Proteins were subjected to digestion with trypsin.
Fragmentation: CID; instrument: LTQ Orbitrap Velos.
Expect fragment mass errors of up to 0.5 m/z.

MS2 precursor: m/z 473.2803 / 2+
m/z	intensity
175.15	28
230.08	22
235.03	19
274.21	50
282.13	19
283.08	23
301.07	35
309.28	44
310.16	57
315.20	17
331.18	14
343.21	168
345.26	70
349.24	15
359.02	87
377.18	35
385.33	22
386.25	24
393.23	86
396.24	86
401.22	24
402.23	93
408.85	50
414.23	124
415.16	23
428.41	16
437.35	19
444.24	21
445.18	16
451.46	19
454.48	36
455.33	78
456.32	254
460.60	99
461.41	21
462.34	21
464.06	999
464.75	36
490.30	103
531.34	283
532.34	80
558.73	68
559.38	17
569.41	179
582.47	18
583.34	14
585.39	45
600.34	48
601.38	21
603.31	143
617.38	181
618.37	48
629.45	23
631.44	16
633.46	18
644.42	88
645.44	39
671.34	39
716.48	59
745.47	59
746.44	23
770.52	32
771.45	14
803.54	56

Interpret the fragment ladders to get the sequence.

The 2+ precursor at m/z 473.2803 corresponds to a neutral mass of 944.546 Da.

Take water plus a proton (19.018) as the start and read the y series from the C-terminus:
y1 175.15: +156.13 = R
y3 343.21: +168.06 = tentatively A + P, order unknown
y4 456.32: +113.11 = L/I
y5 569.41: +113.09 = L/I
y6 716.48: +147.07 = F
y7 803.54: +87.06 = S
The last y ion falls 142.01 short of MH+, which corresponds to maybe A + A

b-ion ladder, read starting at the N-terminus, from a single proton (1.007):
b 230.08: +229.07 = tentatively D + N, or K/Q + T, order unknown
b 377.18: +147.10 = F
b 490.30: +113.12 = L/I
b 603.31: +113.01 = L/I
From the last b ion to the whole peptide (MH+, less water): 324.23 = a gap (residues unknown)

The steps fix [142.01 Da]SFLL[168.06 Da]R, where a mass stands for residues that they leave open. Mass does not tell L from I, so L stands for either.

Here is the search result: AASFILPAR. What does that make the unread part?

The gap of 142.01 is AA, calculated 142.074.
The gap of 168.06 is PA, calculated 168.090.
The peptide's calculated mass is 944.544 Da.

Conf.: very strong
Identified fragments:
ion	m/z
prec-18^2	464.06
y(4)	456.32
y(5)	569.41
y(3)	343.21
b(6)	603.31
b(5)	490.30
y(7)^2	402.23
y(6)^2	359.02
y(7)-18^2	393.23
y(6)	716.48
y(7)	803.54
b(6)-18	585.39
b(4)	377.18
y(1)	175.15
b(3)	230.08
a(5)	462.34